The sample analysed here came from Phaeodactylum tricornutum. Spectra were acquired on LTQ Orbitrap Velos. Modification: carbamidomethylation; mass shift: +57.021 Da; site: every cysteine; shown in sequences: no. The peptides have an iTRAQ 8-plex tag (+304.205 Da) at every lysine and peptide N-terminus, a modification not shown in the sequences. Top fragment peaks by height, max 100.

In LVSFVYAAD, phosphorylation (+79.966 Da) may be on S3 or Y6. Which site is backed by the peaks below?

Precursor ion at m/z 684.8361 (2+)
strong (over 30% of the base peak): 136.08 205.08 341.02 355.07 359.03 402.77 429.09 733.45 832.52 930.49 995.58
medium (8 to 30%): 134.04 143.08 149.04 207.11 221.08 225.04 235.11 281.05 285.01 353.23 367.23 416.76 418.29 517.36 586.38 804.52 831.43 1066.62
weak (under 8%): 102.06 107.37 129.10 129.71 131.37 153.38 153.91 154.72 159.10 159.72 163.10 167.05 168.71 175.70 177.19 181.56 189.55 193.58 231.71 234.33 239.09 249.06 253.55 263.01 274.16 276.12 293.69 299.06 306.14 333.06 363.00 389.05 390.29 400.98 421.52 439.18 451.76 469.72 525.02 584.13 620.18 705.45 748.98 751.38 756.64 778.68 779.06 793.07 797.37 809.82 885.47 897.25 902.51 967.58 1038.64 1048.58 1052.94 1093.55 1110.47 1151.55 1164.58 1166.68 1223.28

The modification is placed on S3, which gives LVS(+79.97)FVYAAD. Agreement with y4 at 439.18, b4 at 831.43 and b5 at 930.49 is found for S3 but not for Y6.

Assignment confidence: firm, 99%
Ions assigned:
134.04 y1 +D
205.08 y2 +A
276.12 y3 +A
439.18 y4 +Y
418.29 b1 +L
517.36 b2 +V
831.43 b4 +S(+79.97)F
930.49 b5 +V
1093.55 b6 +Y
1164.58 b7 +A
586.38 b3-H3PO4
733.45 b4-H3PO4
832.52 b5-H3PO4
995.58 b6-H3PO4
1066.62 b7-H3PO4
390.29 a1
902.51 a5
143.08 int. AA
207.11 int. YA-CO
235.11 int. YA
306.14 int. YAA
136.08 immonium Y